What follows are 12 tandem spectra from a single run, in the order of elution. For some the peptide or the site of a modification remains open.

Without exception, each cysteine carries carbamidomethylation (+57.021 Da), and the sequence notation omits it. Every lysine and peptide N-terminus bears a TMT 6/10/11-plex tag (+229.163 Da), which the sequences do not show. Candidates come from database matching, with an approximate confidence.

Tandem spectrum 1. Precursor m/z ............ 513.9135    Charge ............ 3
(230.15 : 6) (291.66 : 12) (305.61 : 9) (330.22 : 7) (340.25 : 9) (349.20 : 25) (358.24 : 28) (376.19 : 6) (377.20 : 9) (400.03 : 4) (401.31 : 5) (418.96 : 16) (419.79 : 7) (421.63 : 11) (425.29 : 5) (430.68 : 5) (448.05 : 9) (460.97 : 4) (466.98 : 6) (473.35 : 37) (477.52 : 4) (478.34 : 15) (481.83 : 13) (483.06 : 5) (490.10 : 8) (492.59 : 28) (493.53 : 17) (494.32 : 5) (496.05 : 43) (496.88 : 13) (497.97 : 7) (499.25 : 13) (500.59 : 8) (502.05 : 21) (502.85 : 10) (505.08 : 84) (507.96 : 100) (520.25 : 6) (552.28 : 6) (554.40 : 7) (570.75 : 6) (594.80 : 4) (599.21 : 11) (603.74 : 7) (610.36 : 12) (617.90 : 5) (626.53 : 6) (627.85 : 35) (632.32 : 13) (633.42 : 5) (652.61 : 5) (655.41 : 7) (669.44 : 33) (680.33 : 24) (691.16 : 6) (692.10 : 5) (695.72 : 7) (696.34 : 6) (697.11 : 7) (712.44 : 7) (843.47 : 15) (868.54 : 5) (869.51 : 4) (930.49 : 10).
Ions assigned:
305.61	b3++
349.20	b4++
401.31	y3-H2O
473.35	b2
507.96	precursor-H2O+++
520.25	y4
599.21	y9++
610.36	b3
669.44	a4
680.33	y5
843.47	y6
930.49	y7
Shortlist:
- NEHSYCTMIR (99%)
Molecular formula: C61[13C]4H103N18[15N]O20S2
Backbone bonds with an ion: 6 of 9
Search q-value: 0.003
From protein: Small ribosomal subunit protein mS39 (PTCD3, Q96EY7)

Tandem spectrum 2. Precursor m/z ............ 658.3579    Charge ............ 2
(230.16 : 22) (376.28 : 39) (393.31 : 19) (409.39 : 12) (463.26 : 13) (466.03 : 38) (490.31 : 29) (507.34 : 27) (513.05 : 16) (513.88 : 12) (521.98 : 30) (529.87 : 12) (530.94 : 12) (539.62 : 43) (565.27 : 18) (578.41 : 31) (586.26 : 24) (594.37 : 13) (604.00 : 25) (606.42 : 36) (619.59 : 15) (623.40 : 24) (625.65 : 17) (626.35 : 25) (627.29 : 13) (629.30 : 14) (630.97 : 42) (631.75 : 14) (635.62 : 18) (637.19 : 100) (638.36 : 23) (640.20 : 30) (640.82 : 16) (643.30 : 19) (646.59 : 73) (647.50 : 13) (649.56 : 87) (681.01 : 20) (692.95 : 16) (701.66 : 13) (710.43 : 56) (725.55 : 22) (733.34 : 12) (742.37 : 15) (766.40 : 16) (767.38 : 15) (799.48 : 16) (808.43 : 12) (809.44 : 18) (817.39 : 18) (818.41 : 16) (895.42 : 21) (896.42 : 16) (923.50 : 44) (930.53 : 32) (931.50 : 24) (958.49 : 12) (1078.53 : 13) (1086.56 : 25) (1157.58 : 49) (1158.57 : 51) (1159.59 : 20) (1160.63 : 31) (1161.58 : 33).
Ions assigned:
376.28	y1
393.31	b1
463.26	y2
490.31	b2-NH3
507.34	b2
578.41	a3
606.42	b3
623.40	y3
649.56	precursor-H2O++
710.43	y4
809.44	y5
923.50	y6
Shortlist:
- YNVSCSK (99%)
Molecular formula: C51[13C]8H96N12[15N]2O17S
Backbone bonds with an ion: 6 of 6
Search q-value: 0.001
From protein: Polyhomeotic-like protein 3 (PHC3, Q8NDX5)

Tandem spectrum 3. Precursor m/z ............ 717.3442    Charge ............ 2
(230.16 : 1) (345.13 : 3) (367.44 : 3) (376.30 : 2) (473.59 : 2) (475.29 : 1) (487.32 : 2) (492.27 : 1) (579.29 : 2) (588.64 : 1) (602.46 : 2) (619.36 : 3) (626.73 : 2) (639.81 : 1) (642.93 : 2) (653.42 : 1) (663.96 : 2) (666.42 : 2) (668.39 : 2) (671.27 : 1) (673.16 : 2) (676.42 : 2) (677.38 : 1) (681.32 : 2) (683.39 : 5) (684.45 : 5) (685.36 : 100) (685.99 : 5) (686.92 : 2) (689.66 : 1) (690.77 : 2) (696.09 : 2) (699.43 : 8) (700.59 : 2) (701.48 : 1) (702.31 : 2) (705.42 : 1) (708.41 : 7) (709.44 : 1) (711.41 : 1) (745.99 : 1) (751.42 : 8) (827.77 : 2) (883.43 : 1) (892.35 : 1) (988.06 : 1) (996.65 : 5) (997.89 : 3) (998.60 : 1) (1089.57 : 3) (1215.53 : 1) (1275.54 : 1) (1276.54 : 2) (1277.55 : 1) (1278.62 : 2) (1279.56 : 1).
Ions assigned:
345.13	b1
376.30	y1
619.36	b4-NH3
683.39	y3
708.41	precursor-H2O++
751.42	b5
1089.57	y7
Shortlist:
- DFSGDM[+15.9949]CK (90%)
Molecular formula: C54[13C]8H98N12[15N]2O20S2
Backbone bonds with an ion: 3 of 7
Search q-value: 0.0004
From protein: Nucleolar transcription factor 1 (UBTF, P17480)

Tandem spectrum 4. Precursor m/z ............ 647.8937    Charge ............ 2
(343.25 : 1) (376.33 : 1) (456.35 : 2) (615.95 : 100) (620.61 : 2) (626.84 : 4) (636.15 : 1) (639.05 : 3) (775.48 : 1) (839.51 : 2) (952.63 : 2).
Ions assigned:
376.33	y1
456.35	b2
639.05	precursor-H2O++
Shortlist:
- LLSQTM[+15.9949]K (65%)
- LLGYNEK (20%)
More than one sequence is compatible with the scan.

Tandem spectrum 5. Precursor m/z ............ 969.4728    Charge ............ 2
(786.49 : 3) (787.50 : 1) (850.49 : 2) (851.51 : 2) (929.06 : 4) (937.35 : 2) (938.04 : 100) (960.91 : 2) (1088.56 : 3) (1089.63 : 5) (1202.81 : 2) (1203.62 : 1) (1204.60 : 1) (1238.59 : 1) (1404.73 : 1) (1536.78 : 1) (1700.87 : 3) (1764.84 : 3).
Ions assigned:
850.49	b6
1088.56	y9
Shortlist:
- SM[+15.9949]ATVDEEEQAVLDR (60%)
- none of these (40%)

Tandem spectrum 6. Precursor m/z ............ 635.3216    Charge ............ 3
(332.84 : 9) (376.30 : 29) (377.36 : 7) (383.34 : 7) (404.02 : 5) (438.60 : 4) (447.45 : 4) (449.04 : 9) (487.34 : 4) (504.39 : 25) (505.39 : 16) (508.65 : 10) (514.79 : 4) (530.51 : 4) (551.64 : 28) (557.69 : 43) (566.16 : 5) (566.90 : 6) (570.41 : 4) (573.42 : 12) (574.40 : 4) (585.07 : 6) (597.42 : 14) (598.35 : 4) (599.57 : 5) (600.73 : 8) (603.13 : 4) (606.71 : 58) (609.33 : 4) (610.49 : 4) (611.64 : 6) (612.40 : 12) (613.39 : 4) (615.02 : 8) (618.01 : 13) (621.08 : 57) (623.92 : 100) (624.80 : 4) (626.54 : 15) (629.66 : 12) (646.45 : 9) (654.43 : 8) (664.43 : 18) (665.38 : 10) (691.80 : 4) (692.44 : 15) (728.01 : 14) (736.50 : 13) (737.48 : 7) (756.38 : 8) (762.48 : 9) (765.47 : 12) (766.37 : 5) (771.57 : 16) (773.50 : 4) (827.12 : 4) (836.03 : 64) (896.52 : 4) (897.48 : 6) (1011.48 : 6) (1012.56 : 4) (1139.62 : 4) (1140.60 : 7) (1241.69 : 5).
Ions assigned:
332.84	y3++
376.30	y1
377.36	y1 iso1
383.34	y4++
447.45	y5++
449.04	b5++
487.34	y2-NH3
504.39	y2
570.41	b7++
573.42	b3
574.40	b3 iso1
621.08	b8++
629.66	precursor-H2O+++
646.45	y3-H2O
664.43	y3
665.38	y3 iso1
736.50	b4
737.48	b4 iso1
765.47	y4
766.37	y4 iso1
896.52	b5
1011.48	b6
1012.56	b6 iso1
1139.62	b7
Shortlist:
- MVIYCDQTCQK (99%)
Molecular formula: C75[13C]8H136N18[15N]2O24S3
Backbone bonds with an ion: 8 of 10
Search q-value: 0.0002
From protein: Ankyrin repeat and MYND domain-containing protein 2 (ANKMY2, Q8IV38)

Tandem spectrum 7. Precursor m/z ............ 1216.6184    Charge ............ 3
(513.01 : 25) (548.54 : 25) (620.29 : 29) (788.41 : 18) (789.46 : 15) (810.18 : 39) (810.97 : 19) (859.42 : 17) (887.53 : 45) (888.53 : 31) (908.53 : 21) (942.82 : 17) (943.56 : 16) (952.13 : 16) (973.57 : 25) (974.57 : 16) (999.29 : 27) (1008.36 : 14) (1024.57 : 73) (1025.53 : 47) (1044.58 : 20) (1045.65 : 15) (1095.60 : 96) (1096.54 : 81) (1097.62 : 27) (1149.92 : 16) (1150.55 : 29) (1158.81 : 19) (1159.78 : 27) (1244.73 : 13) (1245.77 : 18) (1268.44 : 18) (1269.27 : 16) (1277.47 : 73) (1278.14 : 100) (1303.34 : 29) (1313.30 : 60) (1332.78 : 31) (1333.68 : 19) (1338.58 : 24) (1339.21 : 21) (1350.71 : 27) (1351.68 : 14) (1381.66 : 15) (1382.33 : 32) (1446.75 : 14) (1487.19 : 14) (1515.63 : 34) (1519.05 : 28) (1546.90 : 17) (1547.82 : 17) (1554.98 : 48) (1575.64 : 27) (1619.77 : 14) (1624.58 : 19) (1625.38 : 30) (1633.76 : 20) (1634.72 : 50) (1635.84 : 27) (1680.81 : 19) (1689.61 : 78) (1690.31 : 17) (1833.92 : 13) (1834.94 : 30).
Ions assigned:
513.01	b8++
548.54	b9++
620.29	b4
788.41	b6
810.18	b15++
887.53	b7
888.53	b7 iso1
973.57	y9
974.57	y9 iso1
999.29	b19-H2O++
1008.36	b19++
1024.57	b8
1025.53	b8 iso1
1044.58	y10
1045.65	y10 iso1
1095.60	b9
1096.54	b9 iso1
1244.73	y12
1277.47	y26++
1332.78	b12-H2O
1333.68	b12-H2O iso1
1338.58	b26++
1350.71	b12
1351.68	b12 iso1
1381.66	b27++ or y28++
1546.90	y15
1547.82	y15 iso1
1624.58	b32++
1633.76	y16
1833.92	y18
Shortlist:
- SSSEPAVHAPGTPGNPVSLSTNSSLASSGELVEPR (99%)
Molecular formula: C151[13C]4H252N43[15N]O57
Backbone bonds with an ion: 14 of 34
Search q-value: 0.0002
From protein: MICAL-like protein 1 (MICALL1, Q8N3F8)

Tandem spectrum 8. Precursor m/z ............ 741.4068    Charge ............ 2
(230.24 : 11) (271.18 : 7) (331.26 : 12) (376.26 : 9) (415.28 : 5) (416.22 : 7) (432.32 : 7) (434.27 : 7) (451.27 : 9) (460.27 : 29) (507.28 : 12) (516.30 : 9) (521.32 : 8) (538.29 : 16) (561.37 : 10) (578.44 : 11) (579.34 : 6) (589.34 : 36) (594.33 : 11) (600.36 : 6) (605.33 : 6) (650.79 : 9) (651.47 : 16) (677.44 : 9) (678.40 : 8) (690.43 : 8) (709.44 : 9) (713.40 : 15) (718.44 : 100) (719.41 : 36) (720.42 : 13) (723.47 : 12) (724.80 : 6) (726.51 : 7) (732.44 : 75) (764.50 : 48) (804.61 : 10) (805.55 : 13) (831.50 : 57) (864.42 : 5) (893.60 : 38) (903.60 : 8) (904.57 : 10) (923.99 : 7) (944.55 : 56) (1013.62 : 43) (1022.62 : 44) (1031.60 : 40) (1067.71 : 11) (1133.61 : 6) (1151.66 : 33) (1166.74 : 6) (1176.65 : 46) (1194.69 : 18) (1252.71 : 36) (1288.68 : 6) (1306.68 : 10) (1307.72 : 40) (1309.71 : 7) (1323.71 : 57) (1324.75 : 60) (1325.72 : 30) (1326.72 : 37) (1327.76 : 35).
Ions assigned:
271.18	y2-NH3
331.26	b1
432.32	a2
434.27	y3-NH3
451.27	y3
460.27	b2
521.32	y4-NH3
538.29	y4
561.37	a3
589.34	b3
651.47	y5
690.43	a4
718.44	b4
719.41	b4 iso1
732.44	precursor-H2O++
764.50	y6
831.50	b5
893.60	y7
944.55	b6
1013.62	b7-H2O
1022.62	y8
1031.60	b7
1133.61	y9-H2O
1151.66	y9
1166.74	a8
1176.65	b8-H2O
1194.69	b8
1307.72	b9
Shortlist:
- TEEELLSYIR (99%)
Molecular formula: C63[13C]4H109N14[15N]O22
Backbone bonds with an ion: 9 of 9
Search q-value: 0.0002
From protein: Treslin (TICRR, Q7Z2Z1)

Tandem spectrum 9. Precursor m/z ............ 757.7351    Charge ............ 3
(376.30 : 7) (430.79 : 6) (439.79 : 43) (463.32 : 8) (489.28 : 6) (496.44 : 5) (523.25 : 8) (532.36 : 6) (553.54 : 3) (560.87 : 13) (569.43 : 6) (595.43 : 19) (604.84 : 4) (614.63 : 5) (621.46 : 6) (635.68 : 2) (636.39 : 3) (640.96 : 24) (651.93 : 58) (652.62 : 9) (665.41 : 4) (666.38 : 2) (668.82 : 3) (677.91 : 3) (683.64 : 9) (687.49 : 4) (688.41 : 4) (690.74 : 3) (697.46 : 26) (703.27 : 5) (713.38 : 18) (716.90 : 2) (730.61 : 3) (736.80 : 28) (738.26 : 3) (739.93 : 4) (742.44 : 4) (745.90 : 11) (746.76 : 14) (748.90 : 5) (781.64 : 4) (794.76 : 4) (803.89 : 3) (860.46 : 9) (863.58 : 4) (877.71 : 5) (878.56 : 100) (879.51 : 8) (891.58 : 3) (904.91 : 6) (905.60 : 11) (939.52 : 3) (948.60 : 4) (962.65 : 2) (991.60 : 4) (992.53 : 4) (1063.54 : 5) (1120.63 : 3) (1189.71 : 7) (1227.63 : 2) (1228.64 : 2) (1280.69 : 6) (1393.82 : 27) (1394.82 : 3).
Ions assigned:
376.30	y1
439.79	y6++
463.32	y2
532.36	b9++
560.87	b10++
604.84	y9++
621.46	y4
683.64	y11++
687.49	b5
688.41	b12-H2O++
697.46	b12++
745.90	b13++
860.46	y6-H2O
878.56	y6
879.51	y6 iso1
905.60	b7
939.52	b17-H2O++
948.60	b17++
991.60	y7
1120.63	b10
1280.69	b11
1393.82	b12
1394.82	b12 iso1
Shortlist:
- LLSSGAFSAGCIPCGTSK (99%)
Molecular formula: C92[13C]8H165N23[15N]2O30S2
Backbone bonds with an ion: 10 of 17
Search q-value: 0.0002
From protein: Histone demethylase UTY (UTY, O14607)

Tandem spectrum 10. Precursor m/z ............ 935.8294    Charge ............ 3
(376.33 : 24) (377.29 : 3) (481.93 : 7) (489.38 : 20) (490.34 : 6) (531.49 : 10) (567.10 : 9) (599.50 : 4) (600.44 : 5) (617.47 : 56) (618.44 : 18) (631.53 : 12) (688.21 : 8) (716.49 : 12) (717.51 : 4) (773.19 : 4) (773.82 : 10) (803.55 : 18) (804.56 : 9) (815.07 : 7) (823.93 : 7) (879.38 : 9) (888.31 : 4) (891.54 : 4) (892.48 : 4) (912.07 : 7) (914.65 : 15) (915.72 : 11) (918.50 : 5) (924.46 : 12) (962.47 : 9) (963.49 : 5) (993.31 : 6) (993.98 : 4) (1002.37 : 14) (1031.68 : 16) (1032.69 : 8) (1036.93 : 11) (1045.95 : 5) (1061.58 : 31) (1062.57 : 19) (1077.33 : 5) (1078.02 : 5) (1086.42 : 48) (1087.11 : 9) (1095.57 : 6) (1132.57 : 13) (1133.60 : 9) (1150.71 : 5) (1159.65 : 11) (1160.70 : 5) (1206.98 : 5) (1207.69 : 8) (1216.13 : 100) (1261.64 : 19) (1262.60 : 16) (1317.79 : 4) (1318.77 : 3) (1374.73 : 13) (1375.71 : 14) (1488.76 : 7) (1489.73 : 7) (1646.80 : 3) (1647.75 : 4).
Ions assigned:
376.33	y1
377.29	y1 iso1
489.38	y2
490.34	b2
531.49	b8++
599.50	y3-H2O
600.44	y3-NH3
617.47	y3
618.44	y3 iso1
688.21	b11++
716.49	y4
717.51	y4 iso1
773.19	y12++
773.82	b13++
803.55	y5
804.56	y5 iso1
815.07	b14-H2O++
823.93	b14++
891.54	b6
914.65	y6-H2O
915.72	y6-H2O iso1
962.47	b7
963.49	b7 iso1
1002.37	b17++
1031.68	y7
1032.69	y7 iso1
1061.58	b8
1062.57	b8 iso1
1086.42	b19-H2O++
1132.57	b9
1133.60	b9 iso1
1159.65	y8
1160.70	y8 iso1
1261.64	b10
1262.60	b10 iso1
1317.79	y10
1318.77	y10 iso1
1374.73	b11
1375.71	b11 iso1
1488.76	b12
1489.73	b12 iso1
1646.80	b14
Shortlist:
- MESADQAVAELNGTQVESVQLK (99%)
Molecular formula: C113[13C]8H203N29[15N]2O42S
Backbone bonds with an ion: 16 of 21
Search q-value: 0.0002
From protein: Negative elongation factor E (NELFE, P18615)

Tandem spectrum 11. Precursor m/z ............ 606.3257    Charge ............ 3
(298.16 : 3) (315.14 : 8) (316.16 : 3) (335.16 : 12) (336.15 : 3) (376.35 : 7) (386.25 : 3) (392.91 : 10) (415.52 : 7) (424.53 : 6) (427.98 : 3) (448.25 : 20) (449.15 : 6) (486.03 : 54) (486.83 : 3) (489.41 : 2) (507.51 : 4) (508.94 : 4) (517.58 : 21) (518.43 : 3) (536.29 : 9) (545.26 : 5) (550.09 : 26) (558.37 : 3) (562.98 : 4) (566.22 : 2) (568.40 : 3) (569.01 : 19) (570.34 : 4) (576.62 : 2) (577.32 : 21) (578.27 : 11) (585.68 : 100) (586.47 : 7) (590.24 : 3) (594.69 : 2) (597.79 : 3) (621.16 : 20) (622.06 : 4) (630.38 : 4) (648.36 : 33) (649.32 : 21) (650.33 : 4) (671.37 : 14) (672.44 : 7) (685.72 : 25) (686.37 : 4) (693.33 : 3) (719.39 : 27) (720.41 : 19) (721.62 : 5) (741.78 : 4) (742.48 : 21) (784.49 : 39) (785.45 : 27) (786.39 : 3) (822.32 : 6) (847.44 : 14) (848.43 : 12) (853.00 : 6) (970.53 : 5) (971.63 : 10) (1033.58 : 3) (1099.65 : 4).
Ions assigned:
335.16	y2
392.91	b5++
448.25	y3
449.15	y3 iso1
486.03	b6++
517.58	y8++
550.09	b7++
558.37	b3
577.32	y4
585.68	b8++
621.16	b9++
648.36	y5
671.37	b4
672.44	b4 iso1
685.72	b10++
719.39	y6
784.49	b5
847.44	y7
970.53	b6
1033.58	y8
Shortlist:
- NVDILWQAAEICR (99%)
Molecular formula: C77[13C]4H130N21[15N]O23S
Backbone bonds with an ion: 9 of 12
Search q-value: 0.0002
From protein: Inositol polyphosphate-4-phosphatase type I A (INPP4A, Q96PE3)

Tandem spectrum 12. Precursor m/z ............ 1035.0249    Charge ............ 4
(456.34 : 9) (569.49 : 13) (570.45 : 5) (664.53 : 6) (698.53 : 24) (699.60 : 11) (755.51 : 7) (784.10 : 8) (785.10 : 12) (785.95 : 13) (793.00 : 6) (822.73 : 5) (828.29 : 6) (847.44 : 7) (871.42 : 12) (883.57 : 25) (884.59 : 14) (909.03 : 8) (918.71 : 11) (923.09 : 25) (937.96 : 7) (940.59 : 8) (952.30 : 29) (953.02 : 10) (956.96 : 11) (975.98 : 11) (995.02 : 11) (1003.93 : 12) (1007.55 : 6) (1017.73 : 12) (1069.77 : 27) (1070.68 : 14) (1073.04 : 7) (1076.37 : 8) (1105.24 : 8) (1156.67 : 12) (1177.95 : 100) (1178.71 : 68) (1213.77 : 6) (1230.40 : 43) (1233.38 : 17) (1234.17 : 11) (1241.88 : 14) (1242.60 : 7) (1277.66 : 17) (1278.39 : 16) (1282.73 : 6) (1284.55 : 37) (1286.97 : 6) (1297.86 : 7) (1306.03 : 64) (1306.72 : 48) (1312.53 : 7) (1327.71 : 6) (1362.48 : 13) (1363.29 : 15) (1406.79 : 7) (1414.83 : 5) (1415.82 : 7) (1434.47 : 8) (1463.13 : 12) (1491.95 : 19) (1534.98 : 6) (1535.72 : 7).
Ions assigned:
456.34	b2
569.49	b3
570.45	b3 iso1
698.53	b4
699.60	b4 iso1
755.51	b5
793.00	b15++
871.42	y7-H2O
883.57	b6
884.59	b6 iso1
940.59	b7
1069.77	b8
1070.68	b8 iso1
1156.67	b9
1177.95	y21++
1213.77	b10
1241.88	y22++
1306.03	y24++
1327.71	b12
1362.48	y25++
1414.83	b13
1434.47	y27++
1463.13	y28++
1534.98	y30++
Shortlist:
- LLLEGQGESGGGSLGAQPLLQPSHYGQSGISMSHMDLR (99%)
Molecular formula: C174[13C]4H287N50[15N]O58S2
Backbone bonds with an ion: 16 of 37
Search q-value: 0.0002
From protein: Signal transducer and activator of transcription 6 (STAT6, P42226)

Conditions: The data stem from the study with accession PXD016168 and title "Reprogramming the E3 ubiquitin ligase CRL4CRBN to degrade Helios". In terms of species, the sample is from Homo sapiens. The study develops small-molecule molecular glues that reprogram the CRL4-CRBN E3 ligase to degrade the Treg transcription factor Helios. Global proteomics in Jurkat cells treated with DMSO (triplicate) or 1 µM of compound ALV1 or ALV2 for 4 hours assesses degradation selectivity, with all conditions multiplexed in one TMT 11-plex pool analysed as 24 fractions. The sample: run type: fraction series; strain: Jurkat; material: cells; health: T-cell acute lymphoblastic leukemia cell line; time: 4 hours; tmt channels: vehicle (DMSO) x3, ALV1 1 µM, ALV2 1 µM; fraction: 9. Proteolytic enzyme: trypsin. Spectra from Orbitrap Fusion Lumos, fragmentation method CID. Fragment tolerance: 0.5 m/z.